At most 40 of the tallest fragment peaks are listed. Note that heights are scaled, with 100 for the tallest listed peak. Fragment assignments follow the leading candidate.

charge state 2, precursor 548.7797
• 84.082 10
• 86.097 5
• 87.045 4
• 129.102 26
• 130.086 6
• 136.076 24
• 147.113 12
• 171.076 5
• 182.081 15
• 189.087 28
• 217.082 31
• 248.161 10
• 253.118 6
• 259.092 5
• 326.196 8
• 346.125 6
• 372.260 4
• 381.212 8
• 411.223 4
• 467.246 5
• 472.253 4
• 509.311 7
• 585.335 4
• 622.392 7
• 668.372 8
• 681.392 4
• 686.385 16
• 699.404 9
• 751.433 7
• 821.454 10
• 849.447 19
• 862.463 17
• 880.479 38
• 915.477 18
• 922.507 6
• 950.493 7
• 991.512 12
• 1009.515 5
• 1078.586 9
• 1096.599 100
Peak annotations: y1 +Y at 182.081; y2 +A at 253.118; y3 +K at 381.212; y4 +K at 509.311; y5 +L at 622.392; y6 +E at 751.433; y7 +E at 880.479; y8 +E at 1009.515; b2 +SE at 217.082; b3 +E at 346.125; b8 at 915.477; y7-H2O at 862.463; y8-H2O at 991.512; a2 at 189.087; int. EE at 259.092; Imm-K-NH3 at 84.082; Imm-L/I at 86.097; Imm-Y at 136.076
Putative peptide: SEEELKKAY (confident)
Chemical formula: C48H77N11O18
Protein match: DnaJ homolog subfamily C member 21 (DNAJC21, Q5F1R6)
Position in protein: 15-23
Species: Homo sapiens
Order taken from the database: none

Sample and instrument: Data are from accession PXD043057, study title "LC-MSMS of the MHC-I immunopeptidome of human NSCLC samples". The sample was prepared from Homo sapiens. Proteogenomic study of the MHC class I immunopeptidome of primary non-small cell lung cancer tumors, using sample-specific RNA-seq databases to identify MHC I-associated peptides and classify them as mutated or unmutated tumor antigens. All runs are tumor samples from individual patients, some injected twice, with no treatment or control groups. Conditions of this sample: material: lung tumor tissue; clinical group: non-small cell lung carcinoma; extract: MHC class I immunoprecipitation (W6/32), eluted peptides. No protease digestion was performed before the peptides were measured. Data were collected on orbitrap.